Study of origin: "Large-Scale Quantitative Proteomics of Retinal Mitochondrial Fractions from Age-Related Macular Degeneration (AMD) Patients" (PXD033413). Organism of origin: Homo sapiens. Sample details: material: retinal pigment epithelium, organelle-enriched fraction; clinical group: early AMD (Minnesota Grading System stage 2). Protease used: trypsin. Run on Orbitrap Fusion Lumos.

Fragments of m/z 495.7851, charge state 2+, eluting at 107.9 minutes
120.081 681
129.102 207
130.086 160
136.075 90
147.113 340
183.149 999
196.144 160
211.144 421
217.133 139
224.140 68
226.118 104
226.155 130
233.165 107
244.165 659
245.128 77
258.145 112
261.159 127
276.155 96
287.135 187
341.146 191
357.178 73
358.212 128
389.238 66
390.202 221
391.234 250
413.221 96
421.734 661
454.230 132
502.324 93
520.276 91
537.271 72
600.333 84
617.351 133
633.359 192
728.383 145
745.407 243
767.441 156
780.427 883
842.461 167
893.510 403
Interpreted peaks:
mz,ion
120.08,immonium F
129.10,y(1)-H2O
130.09,y(1)-NH3
147.11,y(1)
183.15,a(2)
211.14,b(2)
217.13,int. FP-CO
226.16,y(2)-H2O
233.17,int. LF-CO
244.17,y(2)
245.13,int. FP
261.16,int. LF
358.21,b(3)
390.20,int. FLE
391.23,y(3)
520.28,y(4)
537.27,int. FLEF
600.33,b(5)
633.36,y(5)
780.43,y(6)
893.51,y(7)
ID: PLFLEFPK 0.99
Modifications: none | Theoretical neutral mass: 989.5586 Da | Precursor error: -3.0 ppm | Explained intensity: 68% | Cleavages seen: 7 of 7 | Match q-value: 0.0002 | From protein: Lysosomal alpha-glucosidase (GAA, P10253) | Residues: 726-733 | Residues the ladder does not order: none